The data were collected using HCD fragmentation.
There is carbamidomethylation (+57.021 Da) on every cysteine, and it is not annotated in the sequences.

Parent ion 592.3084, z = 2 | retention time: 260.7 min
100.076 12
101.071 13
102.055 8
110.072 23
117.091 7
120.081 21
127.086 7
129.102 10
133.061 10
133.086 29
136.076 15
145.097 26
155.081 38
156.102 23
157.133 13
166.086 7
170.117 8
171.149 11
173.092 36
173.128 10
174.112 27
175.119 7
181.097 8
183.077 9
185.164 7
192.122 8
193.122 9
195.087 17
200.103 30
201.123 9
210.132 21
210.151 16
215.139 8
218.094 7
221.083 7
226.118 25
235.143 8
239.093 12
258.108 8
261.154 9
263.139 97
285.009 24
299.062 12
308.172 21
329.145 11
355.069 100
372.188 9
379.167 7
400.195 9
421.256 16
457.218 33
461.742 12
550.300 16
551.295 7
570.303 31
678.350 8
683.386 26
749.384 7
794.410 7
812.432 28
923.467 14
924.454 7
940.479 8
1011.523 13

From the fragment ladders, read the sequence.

Given a precursor m/z of 592.3084 and a charge of 2+, the neutral mass equals 1182.602 Da.

y series, read from the C-terminus, beginning at water plus a proton (19.018):
y1 166.086: +147.068 = F
y2 263.139: +97.053 = P
y3 400.195: +137.056 = H
y4 457.218: +57.023 = G
y5 570.303: +113.085 = L/I
y6 683.386: +113.083 = L/I
y7 812.432: +129.046 = E
y8 940.479: +128.047 = Q
y9 1011.523: +71.044 = A
Intact peptide (MH+) less the final y ion: 172.09 = a gap (could be A + T, in either order)

b ladder from the N-terminus, baseline proton = 1.007:
b2 173.092: +172.085 = a gap (could be A + T, in either order)
b4 372.188: +199.096 = a gap (could be A + Q, in either order)

Result: [172.085]AQELLGHPF, incomplete where a mass is shown. Leu and Ile weigh the same, so both are written L.

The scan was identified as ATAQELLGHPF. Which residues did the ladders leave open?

172.085 Da is AT, whose residues add up to 172.085.
Peptide mass: 1182.603 Da (calculated).

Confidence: 99%
Fragment ions: 101.071 [Imm-Q] | 102.055 [Imm-E] | 110.072 [Imm-H] | 120.081 [Imm-F] | 145.097 [a2] | 155.081 [b2-18] | 166.086 [y1] | 173.092 [b2] | 195.087 [int GH] | 200.103 [int AQ] | 226.118 [b3-18] | 258.108 [int QE] | 263.139 [y2] | 308.172 [int LGH] | 329.145 [int AQE] | 372.188 [b4] | 400.195 [y3] | 421.256 [int LLGH] | 457.218 [y4] | 461.742 [y8-18^2] | 570.303 [y5] | 683.386 [y6] | 812.432 [y7] | 923.467 [y8-17] | 940.479 [y8] | 1011.523 [y9]